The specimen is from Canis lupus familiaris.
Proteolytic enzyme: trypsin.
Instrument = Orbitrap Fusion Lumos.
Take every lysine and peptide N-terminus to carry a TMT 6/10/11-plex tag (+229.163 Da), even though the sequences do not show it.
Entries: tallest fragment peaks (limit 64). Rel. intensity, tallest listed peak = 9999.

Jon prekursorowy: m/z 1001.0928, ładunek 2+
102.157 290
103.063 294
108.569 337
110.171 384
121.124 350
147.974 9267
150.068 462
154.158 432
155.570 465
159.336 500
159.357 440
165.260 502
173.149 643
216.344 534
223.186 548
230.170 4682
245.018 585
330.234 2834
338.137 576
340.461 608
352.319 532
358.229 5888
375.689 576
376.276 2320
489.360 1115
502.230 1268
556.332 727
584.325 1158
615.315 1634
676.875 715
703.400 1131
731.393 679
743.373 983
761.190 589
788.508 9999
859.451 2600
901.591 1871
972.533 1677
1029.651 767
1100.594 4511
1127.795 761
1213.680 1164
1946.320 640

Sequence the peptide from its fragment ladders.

Precursor m/z 1001.0928 at 2+ works out to 2000.171 Da neutral mass.

Reading from the C-terminal end, the y series starts at water plus a proton (19.018):
y1 376.276: +357.258 = K(+229.16)
y2 489.360: +113.084 = L/I
y 788.508: +299.148 = possibly L/I + W (order not shown)
y 901.591: +113.083 = L/I
y 1029.651: +128.060 = Q
Intact peptide (MH+) less the final y ion: 971.53 = an unresolved gap

b ladder, read from the N-terminal end, beginning with a proton (1.007):
b1 358.229: +357.222 = Q with the terminal +229.16
b3 584.325: +226.096 = possibly E + P (order not shown)
b4 731.393: +147.068 = F
b5 859.451: +128.058 = Q
b6 972.533: +113.082 = L/I
b7 1100.594: +128.061 = Q
b8 1213.680: +113.086 = L/I

The steps fix Q<226.096>FQLQL<299.148>LK, where a mass stands for residues that they leave open. Mass does not tell L from I, so L stands for either.

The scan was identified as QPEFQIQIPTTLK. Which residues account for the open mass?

226.096 = PE (calculated 226.095)
299.148 = PTT (calculated 299.148)
Its calculated mass is 2000.171 Da, and the precursor gives 2000.171.

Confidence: confident
Peaks accounted for:
y_1: 376.276
y_2: 489.360
y_5: 788.508
y_6: 901.591
y_7: 1029.651
b_1: 358.229
b_3: 584.325
b_4: 731.393
b_5: 859.451
b_6: 972.533
b_7: 1100.594
b_8: 1213.680
a_1: 330.234
a_3: 556.332
a_4: 703.400
internal PEFQ: 502.230
internal PEFQI: 615.315
internal PEFQIQ: 743.373
intact tag: 230.170